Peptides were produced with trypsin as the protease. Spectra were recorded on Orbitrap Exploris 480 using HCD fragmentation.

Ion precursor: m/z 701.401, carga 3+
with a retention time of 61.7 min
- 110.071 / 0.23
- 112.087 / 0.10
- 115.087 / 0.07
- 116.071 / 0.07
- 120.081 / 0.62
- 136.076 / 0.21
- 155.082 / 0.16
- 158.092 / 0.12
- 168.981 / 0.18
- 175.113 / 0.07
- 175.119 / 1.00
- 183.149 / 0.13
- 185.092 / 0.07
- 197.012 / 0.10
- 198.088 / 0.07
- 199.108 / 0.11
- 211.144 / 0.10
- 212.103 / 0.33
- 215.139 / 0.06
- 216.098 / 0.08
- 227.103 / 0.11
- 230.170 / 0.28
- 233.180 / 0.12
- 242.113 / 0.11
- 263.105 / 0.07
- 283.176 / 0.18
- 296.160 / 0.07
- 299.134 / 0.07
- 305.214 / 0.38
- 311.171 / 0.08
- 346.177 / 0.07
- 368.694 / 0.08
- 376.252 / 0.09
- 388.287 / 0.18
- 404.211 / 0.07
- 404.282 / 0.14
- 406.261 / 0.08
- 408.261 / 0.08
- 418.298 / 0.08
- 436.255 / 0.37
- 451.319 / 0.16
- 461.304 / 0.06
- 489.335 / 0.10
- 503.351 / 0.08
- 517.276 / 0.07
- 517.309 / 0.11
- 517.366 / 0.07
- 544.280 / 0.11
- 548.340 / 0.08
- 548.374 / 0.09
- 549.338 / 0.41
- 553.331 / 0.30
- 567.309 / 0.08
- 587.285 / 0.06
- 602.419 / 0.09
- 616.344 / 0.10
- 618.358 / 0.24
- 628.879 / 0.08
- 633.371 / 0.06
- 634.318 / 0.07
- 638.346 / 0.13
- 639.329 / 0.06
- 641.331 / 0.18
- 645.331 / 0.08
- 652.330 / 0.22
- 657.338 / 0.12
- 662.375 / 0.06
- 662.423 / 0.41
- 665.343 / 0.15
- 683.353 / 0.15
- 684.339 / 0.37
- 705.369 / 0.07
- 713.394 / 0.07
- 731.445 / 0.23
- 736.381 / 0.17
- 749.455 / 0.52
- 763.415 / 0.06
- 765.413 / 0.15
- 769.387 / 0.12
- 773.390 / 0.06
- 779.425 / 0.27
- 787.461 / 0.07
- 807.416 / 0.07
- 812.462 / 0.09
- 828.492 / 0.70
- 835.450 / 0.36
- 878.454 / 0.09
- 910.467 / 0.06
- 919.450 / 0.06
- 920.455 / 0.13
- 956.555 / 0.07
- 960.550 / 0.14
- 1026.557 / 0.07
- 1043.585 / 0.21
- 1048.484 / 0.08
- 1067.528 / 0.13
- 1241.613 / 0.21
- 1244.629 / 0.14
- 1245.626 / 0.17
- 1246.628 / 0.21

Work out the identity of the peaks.
175.12 is y1 +R, 517.31 is y5, 618.36 is y6 +T, 731.45 is y7 +L, 828.49 is y8 +P, 956.56 is y9 +Q, 1043.59 is y10 +S, 436.26 is b1 +[TMTpro]-M, 549.34 is b2 +L, 662.42 is b3 +L, 749.46 is b4 +S, 960.55 is b7 +PGG, 158.09 is y1-NH3, 1026.56 is y10-NH3, 408.26 is a1, 212.10 is PGG internal, 242.11 is SPG internal, 299.13 is SPGG internal, 311.17 is PGGV internal, 112.09 is Imm-R-NH3, 305.21 is tag ion

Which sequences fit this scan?
[TMTpro]-MLLSPGGVSQPLTASLAR
Probability: 0.99